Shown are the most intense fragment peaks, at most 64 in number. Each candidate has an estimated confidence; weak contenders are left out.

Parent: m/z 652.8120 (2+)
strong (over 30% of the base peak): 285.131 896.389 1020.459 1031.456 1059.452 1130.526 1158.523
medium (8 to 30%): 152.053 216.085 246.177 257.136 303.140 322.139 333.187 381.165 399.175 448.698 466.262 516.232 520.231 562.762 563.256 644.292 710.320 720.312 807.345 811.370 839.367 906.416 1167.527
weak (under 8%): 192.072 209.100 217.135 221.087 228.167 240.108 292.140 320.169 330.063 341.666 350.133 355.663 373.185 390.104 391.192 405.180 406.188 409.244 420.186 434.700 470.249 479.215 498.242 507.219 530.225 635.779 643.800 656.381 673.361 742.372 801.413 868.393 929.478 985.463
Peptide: YRNEFEGYVK
Posterior probability: 0.99
Mods: none
Monoisotopic mass: 1303.6197 Da
Mass error: -7.9 ppm
Cleavages seen: 7 of 9
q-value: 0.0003
Protein match: Internal virion protein (gp37, A9J7C5)
Protein positions: 647-656
Organism: Pseudomonas phage
Precursor neutral mass: 1303.609 Da
Labelled peaks:
y2	246.177
b2-NH3	303.140
b2	320.169
EGY internal	350.133
b5^2+	355.663
y3	409.244
b6^2+	420.186
b7^2+	448.698
y4	466.262
b8^2+	530.225
y9-NH3^2+	562.762
b4	563.256
p-H2O^2+	643.800
p-NH3^2+	644.292
b5	710.320
y6	742.372
a6	811.370
b6	839.367
a7	868.393
b7	896.389
y8	985.463
a8	1031.456
b8	1059.452
a9	1130.526
b9	1158.523
Probable second peptide in the scan: HFNVSAEESER (2+), giving b2 285.131, y3 391.192, b3 399.175, b4 498.242, y4 520.231, y6 720.312, y7 807.345, y8 906.416, y9 1020.459, y10 1167.527

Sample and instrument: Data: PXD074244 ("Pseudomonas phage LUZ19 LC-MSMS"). The analysed material came from Pseudomonas phage LUZ19. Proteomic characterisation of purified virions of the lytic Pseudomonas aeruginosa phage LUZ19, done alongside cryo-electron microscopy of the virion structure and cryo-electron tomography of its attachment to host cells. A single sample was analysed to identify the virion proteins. Proteolysis: trypsin. Instrument used: impact II.